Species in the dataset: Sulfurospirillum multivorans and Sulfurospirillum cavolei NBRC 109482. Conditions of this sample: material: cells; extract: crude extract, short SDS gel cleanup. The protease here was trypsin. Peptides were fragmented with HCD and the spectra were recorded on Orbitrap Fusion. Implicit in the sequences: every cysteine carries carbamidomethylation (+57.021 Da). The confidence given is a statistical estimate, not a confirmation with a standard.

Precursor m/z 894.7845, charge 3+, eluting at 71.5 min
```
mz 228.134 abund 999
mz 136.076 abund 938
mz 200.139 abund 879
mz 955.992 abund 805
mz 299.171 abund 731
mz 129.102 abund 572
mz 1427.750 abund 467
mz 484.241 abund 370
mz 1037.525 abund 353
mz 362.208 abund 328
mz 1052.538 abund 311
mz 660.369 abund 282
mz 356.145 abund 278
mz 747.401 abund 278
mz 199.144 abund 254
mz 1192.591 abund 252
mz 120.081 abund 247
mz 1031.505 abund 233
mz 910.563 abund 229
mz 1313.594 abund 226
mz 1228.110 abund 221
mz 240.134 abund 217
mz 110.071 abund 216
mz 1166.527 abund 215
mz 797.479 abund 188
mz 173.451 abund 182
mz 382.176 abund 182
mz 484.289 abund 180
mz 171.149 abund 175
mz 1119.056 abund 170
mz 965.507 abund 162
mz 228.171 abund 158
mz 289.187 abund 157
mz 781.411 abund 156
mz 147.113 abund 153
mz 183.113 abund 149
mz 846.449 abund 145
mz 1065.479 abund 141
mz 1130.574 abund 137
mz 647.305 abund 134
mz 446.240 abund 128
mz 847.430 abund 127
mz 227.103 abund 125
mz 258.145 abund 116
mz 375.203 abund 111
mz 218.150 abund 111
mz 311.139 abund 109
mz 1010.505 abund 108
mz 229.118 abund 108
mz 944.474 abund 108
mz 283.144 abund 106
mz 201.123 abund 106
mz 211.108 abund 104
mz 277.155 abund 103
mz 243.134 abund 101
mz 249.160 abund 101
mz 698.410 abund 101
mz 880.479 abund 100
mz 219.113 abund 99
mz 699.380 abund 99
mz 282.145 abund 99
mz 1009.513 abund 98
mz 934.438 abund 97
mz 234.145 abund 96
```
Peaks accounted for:
147.113 y1
218.150 y2
289.187 y3
781.411 y7
944.474 y8
1031.505 y9
1130.574 y10
1427.750 y13
955.992 y17(2+)
1037.525 y18(2+)
1119.056 y19(2+)
1192.591 y20(2+)
1228.110 y21(2+)
228.134 b2
299.171 b3
446.240 b4
129.102 y1-18
201.123 y2-17
211.108 b2-17
282.145 b3-17
200.139 a2
219.113 internal AF
227.103 internal PE
240.134 internal EK-18
249.160 internal YL-28
258.145 internal EK
277.155 internal YL
283.144 internal FY-28
311.139 internal FY
356.145 internal PEE
382.176 internal AFY
484.241 internal PEEK
120.081 immonium F
136.076 immonium Y
Candidate sequences:
* NLAFYYPEEKPSLVSYESYLAAK (confidence 0.99)
Modified residues: none; Formula: C127H184N26O38; Precursor error: +1.9 ppm; Intensity explained: 66%; From protein: Selenocysteine binding receptor (SMUL_2905, A0AA86AQZ5); Location: 301-323; Taxon: Sulfurospirillum multivorans; Neutral mass: 2681.332 Da